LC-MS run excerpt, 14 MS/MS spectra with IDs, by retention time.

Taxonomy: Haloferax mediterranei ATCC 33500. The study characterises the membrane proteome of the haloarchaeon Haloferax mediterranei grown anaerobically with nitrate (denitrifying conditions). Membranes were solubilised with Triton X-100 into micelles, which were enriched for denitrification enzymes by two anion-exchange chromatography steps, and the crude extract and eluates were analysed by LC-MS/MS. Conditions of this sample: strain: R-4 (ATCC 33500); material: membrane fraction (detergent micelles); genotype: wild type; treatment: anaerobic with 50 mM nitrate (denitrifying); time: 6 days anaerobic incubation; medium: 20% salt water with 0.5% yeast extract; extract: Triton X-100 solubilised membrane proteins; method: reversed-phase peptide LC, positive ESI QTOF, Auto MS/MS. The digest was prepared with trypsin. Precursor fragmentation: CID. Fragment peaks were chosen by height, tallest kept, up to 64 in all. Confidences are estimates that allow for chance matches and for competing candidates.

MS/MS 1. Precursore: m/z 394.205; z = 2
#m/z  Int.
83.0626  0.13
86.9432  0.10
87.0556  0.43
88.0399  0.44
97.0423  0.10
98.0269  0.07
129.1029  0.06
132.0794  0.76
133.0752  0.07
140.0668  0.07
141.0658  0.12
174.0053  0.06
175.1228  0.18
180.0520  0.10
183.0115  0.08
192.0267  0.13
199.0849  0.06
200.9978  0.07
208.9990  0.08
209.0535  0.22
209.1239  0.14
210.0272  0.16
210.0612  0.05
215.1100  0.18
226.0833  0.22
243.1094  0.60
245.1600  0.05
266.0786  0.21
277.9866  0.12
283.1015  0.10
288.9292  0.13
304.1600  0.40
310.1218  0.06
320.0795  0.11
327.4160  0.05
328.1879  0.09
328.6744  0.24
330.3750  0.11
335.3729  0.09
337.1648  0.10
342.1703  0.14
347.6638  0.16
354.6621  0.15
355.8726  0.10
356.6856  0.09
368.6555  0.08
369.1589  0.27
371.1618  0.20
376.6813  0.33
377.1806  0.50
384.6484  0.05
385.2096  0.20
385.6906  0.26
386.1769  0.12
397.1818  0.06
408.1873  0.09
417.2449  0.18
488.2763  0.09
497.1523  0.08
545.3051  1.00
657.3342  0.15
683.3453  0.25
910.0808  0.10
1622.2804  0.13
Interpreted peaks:
304.1600: y2 +ER
417.2449: y3 +I
488.2763: y4 +A
545.3051: y5 +G
243.1094: b2 +NQ
371.1618: b4 +GA
328.6744: y6-NH3^2
226.0833: b2-NH3
283.1015: b3-NH3
87.0556: a1
215.1100: a2
385.6906: precursor-NH3^2
Match: NQGAIER
Estimated confidence: 95%
Calculated mass: 786.3984 Da; Intensity explained: 34%; Measured neutral mass: 786.395 Da

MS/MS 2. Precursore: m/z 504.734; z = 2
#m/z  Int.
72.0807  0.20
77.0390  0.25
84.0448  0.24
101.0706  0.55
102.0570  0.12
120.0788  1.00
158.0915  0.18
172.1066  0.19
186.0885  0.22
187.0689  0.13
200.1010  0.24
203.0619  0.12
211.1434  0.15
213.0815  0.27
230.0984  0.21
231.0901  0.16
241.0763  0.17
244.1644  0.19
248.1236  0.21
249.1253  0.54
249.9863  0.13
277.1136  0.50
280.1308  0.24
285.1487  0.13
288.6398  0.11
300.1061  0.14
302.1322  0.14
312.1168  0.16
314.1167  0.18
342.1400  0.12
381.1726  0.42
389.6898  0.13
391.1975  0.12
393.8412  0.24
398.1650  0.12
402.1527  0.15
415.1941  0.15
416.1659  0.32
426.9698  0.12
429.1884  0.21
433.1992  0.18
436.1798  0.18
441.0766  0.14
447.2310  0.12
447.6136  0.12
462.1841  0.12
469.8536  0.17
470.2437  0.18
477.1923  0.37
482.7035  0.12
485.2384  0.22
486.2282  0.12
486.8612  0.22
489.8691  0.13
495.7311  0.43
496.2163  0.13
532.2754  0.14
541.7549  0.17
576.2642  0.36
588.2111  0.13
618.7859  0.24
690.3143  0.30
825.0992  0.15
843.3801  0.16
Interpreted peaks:
248.1236: y2 +QT
433.1992: y4 +NA
532.2754: y5 +V
277.1136: b2 +FE
477.1923: b4 +EA
576.2642: b5 +V
690.3143: b6 +N
102.0570: y1-H2O
302.1322: y3-NH3
415.1941: y4-H2O
843.3801: y8-H2O
249.1253: a2
495.7311: precursor-H2O^2
496.2163: precursor-NH3^2
72.0807: imm. V
84.0448: imm. E-H2O
101.0706: imm. Q
120.0788: imm. F
Match: FEEAVNAQT
Estimated confidence: 95%
Calculated mass: 1007.4560 Da; Intensity explained: 41%; Measured neutral mass: 1007.453 Da

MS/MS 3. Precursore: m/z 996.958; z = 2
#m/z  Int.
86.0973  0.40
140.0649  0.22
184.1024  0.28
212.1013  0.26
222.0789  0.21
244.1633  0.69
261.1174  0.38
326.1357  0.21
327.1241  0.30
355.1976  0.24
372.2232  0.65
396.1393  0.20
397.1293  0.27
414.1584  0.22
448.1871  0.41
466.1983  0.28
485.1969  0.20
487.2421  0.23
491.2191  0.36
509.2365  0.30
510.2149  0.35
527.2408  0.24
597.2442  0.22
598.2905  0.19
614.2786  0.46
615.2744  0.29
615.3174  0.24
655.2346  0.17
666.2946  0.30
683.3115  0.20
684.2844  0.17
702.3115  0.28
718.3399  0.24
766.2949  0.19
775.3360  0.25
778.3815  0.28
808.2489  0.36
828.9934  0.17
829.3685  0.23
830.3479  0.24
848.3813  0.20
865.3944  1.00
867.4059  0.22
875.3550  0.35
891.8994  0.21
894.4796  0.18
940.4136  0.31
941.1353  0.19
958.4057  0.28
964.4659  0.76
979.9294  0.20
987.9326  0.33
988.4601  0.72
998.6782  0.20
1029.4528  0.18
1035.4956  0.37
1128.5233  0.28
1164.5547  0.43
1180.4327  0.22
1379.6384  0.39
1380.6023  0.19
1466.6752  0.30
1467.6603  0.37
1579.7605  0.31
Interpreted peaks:
244.1633: y2 +PK
372.2232: y3 +Q
487.2421: y4 +D
615.3174: y5 +Q
778.3815: y6 +Y
865.3944: y7 +S
964.4659: y8 +V
1035.4956: y9 +A
1164.5547: y10 +E
1379.6384: y12 +SQ
1466.6752: y13 +S
1579.7605: y14 +L
212.1013: b2 +NP
327.1241: b3 +D
414.1584: b4 +S
527.2408: b5 +L
614.2786: b6 +S
829.3685: b8 +SQ
958.4057: b9 +E
1029.4528: b10 +A
1128.5233: b11 +V
355.1976: y3-NH3
598.2905: y5-NH3
848.3813: y7-NH3
397.1293: b4-NH3
509.2365: b5-H2O
510.2149: b5-NH3
597.2442: b6-NH3
683.3115: b7-H2O
684.2844: b7-NH3
940.4136: b9-H2O
988.4601: precursor-NH3^2
86.0973: imm. L/I
Match: NPDSLSSQEAVSYQDQPK
Estimated confidence: 99%
Calculated mass: 1991.9072 Da; Intensity explained: 60%; Measured neutral mass: 1991.901 Da

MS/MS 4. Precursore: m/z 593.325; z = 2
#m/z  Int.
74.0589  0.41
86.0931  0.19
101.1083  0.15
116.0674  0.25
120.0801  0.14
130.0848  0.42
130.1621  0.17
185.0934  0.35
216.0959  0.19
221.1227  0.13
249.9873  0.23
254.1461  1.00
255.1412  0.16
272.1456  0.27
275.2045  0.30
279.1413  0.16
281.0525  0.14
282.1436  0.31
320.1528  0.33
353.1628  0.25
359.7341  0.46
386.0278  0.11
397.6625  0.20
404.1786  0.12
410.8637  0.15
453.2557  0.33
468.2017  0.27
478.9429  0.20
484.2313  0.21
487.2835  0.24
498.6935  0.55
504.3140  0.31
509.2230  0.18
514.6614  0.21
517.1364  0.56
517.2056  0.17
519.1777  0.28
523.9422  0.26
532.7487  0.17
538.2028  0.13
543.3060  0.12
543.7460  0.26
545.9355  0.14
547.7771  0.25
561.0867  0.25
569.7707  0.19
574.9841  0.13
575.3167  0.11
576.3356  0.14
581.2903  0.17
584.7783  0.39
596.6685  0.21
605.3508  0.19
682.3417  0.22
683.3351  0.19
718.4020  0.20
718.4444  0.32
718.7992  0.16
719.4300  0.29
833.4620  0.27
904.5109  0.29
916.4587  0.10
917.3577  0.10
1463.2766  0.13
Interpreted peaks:
275.2045: y2 +KK
504.3140: y4 +TQ
605.3508: y5 +T
718.4444: y6 +L
833.4620: y7 +D
904.5109: y8 +A
282.1436: b3 +[Gln->pyro-Glu]-QGI
468.2017: b5 +AD
581.2903: b6 +L
682.3417: b7 +T
130.0848: y1-NH3
487.2835: y4-NH3
254.1461: a3
74.0589: imm. T
101.1083: imm. K
Match: [Gln->pyro-Glu]-QGIADLTTQKK
Estimated confidence: 99%
Calculated mass: 1184.6401 Da; Intensity explained: 31%; Measured neutral mass: 1184.635 Da

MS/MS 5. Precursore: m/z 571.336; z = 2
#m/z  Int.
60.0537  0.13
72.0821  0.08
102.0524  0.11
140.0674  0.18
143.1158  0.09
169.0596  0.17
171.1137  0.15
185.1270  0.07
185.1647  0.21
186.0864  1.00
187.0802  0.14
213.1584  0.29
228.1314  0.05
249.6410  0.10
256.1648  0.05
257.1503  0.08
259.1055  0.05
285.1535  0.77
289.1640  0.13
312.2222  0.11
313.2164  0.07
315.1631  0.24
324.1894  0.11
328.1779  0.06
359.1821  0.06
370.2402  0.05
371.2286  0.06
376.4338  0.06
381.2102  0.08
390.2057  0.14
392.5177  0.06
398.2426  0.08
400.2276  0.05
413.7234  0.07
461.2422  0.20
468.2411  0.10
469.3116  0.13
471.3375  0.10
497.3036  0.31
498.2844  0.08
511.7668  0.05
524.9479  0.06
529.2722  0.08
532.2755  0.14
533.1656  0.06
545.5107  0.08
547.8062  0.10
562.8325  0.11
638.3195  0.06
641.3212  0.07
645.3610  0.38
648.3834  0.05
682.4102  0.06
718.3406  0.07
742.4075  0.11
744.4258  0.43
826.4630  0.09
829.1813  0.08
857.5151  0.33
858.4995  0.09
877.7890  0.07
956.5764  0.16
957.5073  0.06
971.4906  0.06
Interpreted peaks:
289.1640: y2 +NR
390.2057: y3 +T
461.2422: y4 +A
532.2755: y5 +A
645.3610: y6 +I
744.4258: y7 +V
857.5151: y8 +I
956.5764: y9 +V
186.0864: b2 +GQ
285.1535: b3 +V
398.2426: b4 +I
497.3036: b5 +V
169.0596: b2-NH3
381.2102: b4-NH3
370.2402: a4
469.3116: a5
185.1270: int IA
185.1647: int VI-CO
213.1584: int VI
228.1314: int QV
256.1648: int IAA
72.0821: imm. V
Match: GQVIVIAATNR
Estimated confidence: 99%
Calculated mass: 1140.6615 Da; Intensity explained: 59%; Measured neutral mass: 1140.657 Da

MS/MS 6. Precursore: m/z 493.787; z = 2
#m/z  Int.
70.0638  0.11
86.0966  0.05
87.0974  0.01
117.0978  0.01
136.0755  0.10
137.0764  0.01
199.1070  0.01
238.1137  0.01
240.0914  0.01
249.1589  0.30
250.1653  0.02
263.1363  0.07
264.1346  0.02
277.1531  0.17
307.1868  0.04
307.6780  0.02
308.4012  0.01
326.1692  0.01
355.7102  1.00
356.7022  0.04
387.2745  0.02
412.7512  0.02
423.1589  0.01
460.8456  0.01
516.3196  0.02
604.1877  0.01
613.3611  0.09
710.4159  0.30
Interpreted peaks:
387.2745: y3 +VLR
516.3196: y4 +E
613.3611: y5 +P
307.1868: y5^2
710.4159: y6 +P
355.7102: y6^2
277.1531: b2 +YL
249.1589: a2
326.1692: int PEV
70.0638: imm. P
86.0966: imm. L/I
136.0755: imm. Y
Match: YLPPEVLR
Estimated confidence: 98%
Calculated mass: 985.5597 Da; Intensity explained: 87%; Measured neutral mass: 985.559 Da

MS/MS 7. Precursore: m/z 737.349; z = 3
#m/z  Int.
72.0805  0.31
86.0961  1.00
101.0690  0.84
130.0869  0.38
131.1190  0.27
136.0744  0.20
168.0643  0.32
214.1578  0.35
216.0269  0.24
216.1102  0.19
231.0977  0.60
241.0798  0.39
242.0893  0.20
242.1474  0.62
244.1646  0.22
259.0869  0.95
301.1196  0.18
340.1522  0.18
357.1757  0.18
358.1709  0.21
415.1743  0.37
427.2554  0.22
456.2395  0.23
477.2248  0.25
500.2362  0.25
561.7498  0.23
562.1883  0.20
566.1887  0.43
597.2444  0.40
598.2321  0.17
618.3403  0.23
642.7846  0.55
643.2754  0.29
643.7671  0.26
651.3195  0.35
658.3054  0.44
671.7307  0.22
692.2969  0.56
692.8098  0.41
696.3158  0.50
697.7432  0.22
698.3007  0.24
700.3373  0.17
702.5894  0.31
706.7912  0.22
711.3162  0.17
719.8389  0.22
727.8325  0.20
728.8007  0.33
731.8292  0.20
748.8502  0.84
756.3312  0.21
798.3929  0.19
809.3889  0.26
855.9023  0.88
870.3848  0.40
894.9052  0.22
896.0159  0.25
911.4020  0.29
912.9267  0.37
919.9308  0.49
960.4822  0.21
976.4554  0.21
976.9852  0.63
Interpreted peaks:
244.1646: y2 +PK
658.3054: y6
870.3848: y8 +PD
642.7846: y11^2 +YHN
748.8502: y13^2 +LV
798.3929: y14^2 +V
855.9023: y15^2 +D
651.3195: y17^3 +LQ
500.2362: b4
919.9308: b16^2
130.0869: y1-NH3
241.0798: b2-H2O
597.2444: b5-H2O
598.2321: b5-NH3
696.3158: b6-H2O
809.3889: b7-H2O
911.4020: b16-NH3^2
231.0977: a2
357.1757: int LQD
415.1743: int YHN
427.2554: int DVLV
72.0805: imm. V
86.0961: imm. L/I
101.0690: imm. Q
136.0744: imm. Y
Match: EELQDVLVYHNPDDGNQPK
Estimated confidence: 90%
Calculated mass: 2209.0287 Da; Intensity explained: 48%; Measured neutral mass: 2209.025 Da

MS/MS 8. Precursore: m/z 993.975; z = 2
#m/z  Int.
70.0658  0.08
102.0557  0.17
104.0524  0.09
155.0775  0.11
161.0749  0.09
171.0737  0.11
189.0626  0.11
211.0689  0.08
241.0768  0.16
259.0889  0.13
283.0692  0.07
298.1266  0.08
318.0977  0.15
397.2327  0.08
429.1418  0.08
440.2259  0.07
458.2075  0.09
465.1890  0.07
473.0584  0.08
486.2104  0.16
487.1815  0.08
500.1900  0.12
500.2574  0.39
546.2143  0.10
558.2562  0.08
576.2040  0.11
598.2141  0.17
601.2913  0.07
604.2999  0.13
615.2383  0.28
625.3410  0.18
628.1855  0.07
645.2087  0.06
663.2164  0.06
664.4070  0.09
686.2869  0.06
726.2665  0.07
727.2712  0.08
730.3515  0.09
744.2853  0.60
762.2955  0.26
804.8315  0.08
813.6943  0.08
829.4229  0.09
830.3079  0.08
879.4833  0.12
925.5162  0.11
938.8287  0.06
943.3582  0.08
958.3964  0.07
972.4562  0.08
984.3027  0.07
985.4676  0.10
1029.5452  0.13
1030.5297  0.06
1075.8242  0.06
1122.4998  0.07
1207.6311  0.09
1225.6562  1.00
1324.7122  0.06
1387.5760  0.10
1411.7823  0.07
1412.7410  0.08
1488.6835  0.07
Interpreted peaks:
500.2574: y4
730.3515: y6 +ET
829.4229: y7 +V
1029.5452: y9 +TV
1225.6562: y11 +PV
1324.7122: y12 +V
1411.7823: y13 +S
576.2040: b5
663.2164: b6 +S
762.2955: b7 +V
1207.6311: y11-H2O
429.1418: b4-H2O
645.2087: b6-H2O
744.2853: b7-H2O
102.0557: a1
985.4676: precursor-NH3^2
70.0658: imm. P
104.0524: imm. M
Match: EGMEESVPVTVVETPPMR
Estimated confidence: 90%
Calculated mass: 1985.9438 Da; Intensity explained: 44%; Measured neutral mass: 1985.935 Da

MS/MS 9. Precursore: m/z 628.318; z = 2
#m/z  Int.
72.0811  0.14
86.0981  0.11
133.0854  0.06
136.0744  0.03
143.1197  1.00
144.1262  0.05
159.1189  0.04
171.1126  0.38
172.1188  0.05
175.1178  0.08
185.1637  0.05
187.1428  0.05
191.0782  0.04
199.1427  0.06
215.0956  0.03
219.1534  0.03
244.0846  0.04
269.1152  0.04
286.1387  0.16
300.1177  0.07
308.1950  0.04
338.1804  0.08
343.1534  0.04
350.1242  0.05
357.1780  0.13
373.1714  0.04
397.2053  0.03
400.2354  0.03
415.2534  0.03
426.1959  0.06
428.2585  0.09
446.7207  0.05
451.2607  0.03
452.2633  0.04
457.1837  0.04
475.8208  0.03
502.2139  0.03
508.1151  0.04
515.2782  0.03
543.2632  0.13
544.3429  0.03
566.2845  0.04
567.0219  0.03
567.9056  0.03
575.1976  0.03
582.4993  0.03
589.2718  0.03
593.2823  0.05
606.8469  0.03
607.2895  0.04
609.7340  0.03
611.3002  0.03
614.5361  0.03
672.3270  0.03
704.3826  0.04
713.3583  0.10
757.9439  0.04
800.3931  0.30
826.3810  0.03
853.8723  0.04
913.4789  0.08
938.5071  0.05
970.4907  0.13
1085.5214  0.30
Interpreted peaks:
175.1178: y1 +R
338.1804: y2 +Y
451.2607: y3 +I
566.2845: y4 +D
713.3583: y5 +F
357.1780: y5^2
800.3931: y6 +S
913.4789: y7 +L
970.4907: y8 +G
1085.5214: y9 +D
543.2632: y9^2
171.1126: b2 +AV
286.1387: b3 +D
343.1534: b4 +G
672.3270: b7-H2O
143.1197: a2
373.1714: int DGLS
72.0811: imm. V
86.0981: imm. L/I
136.0744: imm. Y
Match: AVDGLSFDIYR
Estimated confidence: 99%
Calculated mass: 1254.6245 Da; Intensity explained: 65%; Measured neutral mass: 1254.621 Da

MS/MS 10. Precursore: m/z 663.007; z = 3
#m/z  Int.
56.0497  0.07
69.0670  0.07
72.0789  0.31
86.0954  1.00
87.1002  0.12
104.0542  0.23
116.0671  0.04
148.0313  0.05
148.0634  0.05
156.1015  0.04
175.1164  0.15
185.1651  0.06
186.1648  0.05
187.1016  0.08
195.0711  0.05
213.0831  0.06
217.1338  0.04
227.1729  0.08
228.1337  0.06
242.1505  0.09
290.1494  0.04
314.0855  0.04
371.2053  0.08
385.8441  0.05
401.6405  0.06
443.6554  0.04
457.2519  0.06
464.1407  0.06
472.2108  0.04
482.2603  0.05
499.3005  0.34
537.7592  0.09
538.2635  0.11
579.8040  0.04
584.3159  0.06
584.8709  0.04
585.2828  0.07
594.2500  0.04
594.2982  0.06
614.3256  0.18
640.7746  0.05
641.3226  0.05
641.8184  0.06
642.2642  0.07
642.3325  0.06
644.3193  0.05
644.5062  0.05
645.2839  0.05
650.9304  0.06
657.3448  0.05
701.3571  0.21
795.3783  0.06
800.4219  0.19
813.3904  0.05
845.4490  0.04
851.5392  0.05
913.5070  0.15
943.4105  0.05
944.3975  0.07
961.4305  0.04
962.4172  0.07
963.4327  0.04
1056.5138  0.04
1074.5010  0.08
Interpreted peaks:
175.1164: y1 +R
499.3005: y4 +PNI
614.3256: y5 +D
701.3571: y6 +S
800.4219: y7 +V
913.5070: y8 +L
457.2519: y8^2
242.1505: b2 +LQ
961.4305: b9
1074.5010: b10 +L
642.3325: y12-H2O^2
943.4105: b9-H2O
944.3975: b9-NH3
1056.5138: b10-H2O
657.3448: precursor-NH3^3
227.1729: int LL
228.1337: int NI
72.0789: imm. V
86.0954: imm. L/I
104.0542: imm. M
87.1002: imm. L/I iso1
Match: LQDSELGSMLLVSDPNIR
Estimated confidence: 90%
Calculated mass: 1986.0092 Da; Intensity explained: 59%; Measured neutral mass: 1985.999 Da

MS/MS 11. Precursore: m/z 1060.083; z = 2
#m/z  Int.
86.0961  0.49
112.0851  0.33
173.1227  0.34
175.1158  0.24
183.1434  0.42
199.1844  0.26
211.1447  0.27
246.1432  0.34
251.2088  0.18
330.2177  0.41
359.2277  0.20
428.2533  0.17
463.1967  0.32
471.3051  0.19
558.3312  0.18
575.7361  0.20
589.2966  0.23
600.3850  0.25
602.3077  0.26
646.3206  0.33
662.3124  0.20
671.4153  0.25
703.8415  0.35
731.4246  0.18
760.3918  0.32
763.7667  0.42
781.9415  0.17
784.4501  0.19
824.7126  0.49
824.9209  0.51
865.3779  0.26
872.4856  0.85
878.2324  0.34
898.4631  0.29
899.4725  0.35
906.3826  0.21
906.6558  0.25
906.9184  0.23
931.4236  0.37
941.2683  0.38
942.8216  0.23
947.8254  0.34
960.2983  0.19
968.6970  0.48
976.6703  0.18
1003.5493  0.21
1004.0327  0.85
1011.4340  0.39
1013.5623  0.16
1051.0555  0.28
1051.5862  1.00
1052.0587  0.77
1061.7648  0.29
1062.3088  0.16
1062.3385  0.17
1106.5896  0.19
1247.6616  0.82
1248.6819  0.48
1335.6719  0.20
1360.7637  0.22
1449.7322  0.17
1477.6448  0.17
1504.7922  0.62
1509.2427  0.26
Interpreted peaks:
175.1158: y1 +R
600.3850: y5
671.4153: y6 +A
1013.5623: y9 +NDL
1247.6616: y11 +PH
1360.7637: y12 +L
898.4631: y17^2
1003.5493: y19^2 +PI
211.1447: b2 +LP
471.3051: b4 +IF
558.3312: b5 +S
872.4856: b9
1106.5896: b11 +PH
1335.6719: b13 +ND
760.3918: b15^2 +LA
602.3077: b12-NH3^2
1051.5862: precursor-NH3^2
589.2966: int PIFSGS
86.0961: imm. L/I
112.0851: imm. R-NH3
Match: LPIFSGSGLPHNDLALQIAR
Estimated confidence: 99%
Calculated mass: 2118.1586 Da; Intensity explained: 33%; Measured neutral mass: 2118.151 Da

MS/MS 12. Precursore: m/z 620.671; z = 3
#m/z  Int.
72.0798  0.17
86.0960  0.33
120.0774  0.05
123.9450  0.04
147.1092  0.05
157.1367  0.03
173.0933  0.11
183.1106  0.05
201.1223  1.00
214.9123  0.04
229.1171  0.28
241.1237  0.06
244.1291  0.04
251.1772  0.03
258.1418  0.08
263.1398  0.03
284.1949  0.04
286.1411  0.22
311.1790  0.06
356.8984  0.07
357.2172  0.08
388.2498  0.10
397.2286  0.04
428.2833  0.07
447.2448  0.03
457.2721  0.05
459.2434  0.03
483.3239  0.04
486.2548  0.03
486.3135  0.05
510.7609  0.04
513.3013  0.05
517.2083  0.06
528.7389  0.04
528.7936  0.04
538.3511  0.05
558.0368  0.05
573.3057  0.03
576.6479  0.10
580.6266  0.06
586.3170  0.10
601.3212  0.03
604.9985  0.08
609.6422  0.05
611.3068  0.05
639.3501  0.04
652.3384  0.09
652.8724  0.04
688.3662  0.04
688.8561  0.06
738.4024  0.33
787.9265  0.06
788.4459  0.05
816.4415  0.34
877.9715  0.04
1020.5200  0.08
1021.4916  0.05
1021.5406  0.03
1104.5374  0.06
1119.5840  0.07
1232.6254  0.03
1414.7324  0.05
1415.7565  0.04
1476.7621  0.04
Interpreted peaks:
147.1092: y1 +K
388.2498: y4 +GLA
639.3501: y6 +NH
1020.5200: y9 +YAF
510.7609: y9^2
1119.5840: y10 +V
738.4024: y14^2
787.9265: y15^2 +V
816.4415: y16^2 +G
229.1171: b2 +DL
286.1411: b3 +G
486.2548: b5 +VT
201.1223: a2
258.1418: a3
244.1291: int TAA
284.1949: int ALV
72.0798: imm. V
86.0960: imm. L/I
120.0774: imm. F
Match: DLGVTAALVYAFNHGLAK
Estimated confidence: 90%
Calculated mass: 1858.9941 Da; Intensity explained: 59%; Measured neutral mass: 1858.991 Da

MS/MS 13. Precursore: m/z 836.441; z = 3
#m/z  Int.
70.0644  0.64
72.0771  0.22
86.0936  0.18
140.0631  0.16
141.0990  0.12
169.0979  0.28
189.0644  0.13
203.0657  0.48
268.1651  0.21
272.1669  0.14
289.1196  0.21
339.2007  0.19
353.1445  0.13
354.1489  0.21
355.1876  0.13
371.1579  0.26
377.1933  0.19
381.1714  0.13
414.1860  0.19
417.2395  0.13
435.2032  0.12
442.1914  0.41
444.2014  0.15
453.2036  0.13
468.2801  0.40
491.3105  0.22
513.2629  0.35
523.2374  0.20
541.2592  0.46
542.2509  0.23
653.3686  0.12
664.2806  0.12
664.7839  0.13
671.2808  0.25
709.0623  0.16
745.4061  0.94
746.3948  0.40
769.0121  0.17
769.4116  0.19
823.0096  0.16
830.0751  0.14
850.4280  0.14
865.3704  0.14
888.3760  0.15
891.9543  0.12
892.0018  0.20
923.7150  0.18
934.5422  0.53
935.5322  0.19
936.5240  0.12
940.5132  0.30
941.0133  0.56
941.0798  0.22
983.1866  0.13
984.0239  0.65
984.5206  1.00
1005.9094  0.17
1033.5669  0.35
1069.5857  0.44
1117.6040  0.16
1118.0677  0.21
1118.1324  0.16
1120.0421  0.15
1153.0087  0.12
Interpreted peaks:
417.2395: y3 +LER
653.3686: y5 +HV
934.5422: y8 +PLA
892.0018: y16^2
940.5132: y17^2 +P
984.0239: y18^2 +S
1033.5669: y19^2 +V
1117.6040: y21^2 +PA
745.4061: y21^3
203.0657: b2 +SD
371.1579: b4 +AP
442.1914: b5 +A
541.2592: b6 +V
353.1445: b4-H2O
513.2629: a6
268.1651: int PAV
339.2007: int APAV
70.0644: imm. P
86.0936: imm. L/I
941.0133: y17^2 iso1
984.5206: y18^2 iso1
Match: SDAPAVSPDSVSLSFLPLAHVLER
Estimated confidence: 90%
Calculated mass: 2506.3068 Da; Intensity explained: 51%; Measured neutral mass: 2506.301 Da

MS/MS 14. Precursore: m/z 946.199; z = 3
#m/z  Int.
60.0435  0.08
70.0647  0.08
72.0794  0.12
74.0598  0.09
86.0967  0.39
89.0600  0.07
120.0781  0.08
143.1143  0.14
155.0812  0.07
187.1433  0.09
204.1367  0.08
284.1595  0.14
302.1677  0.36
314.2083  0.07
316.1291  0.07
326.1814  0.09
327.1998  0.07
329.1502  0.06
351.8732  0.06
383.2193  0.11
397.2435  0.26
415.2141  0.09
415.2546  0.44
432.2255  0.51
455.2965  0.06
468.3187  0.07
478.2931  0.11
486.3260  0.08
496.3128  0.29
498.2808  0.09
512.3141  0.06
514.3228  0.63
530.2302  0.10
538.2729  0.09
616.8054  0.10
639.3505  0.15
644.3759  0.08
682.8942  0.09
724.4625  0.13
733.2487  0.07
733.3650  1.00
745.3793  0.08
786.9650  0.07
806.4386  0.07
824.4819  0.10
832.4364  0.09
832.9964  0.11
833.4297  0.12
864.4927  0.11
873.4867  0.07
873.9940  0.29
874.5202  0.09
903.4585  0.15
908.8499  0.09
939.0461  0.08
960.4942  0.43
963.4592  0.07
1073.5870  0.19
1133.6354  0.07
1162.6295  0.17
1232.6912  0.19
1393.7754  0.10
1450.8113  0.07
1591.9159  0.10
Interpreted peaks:
74.0598: y1^2 +K
204.1367: y2 +G
432.2255: y4 +PM
733.3650: y7 +PGF
832.4364: y8 +V
903.4585: y9 +A
960.4942: y10 +G
1073.5870: y11 +L
302.1677: b3 +SIT
415.2546: b4 +I
514.3228: b5 +V
724.4625: b7 +PL
1450.8113: b15
284.1595: b3-H2O
397.2435: b4-H2O
496.3128: b5-H2O
60.0435: a1
486.3260: a5
155.0812: int PG
314.2083: int TIV
316.1291: int PM[Oxidation]A
639.3505: int PLPM[Oxidation]AL
70.0647: imm. P
72.0794: imm. V
86.0967: imm. L/I
120.0781: imm. F
Match: SITIVPLPM[Oxidation]ALAGIGLTVLGAVPGFPMGK
Estimated confidence: 90%
Calculated mass: 2835.6006 Da; Intensity explained: 62%; Measured neutral mass: 2835.575 Da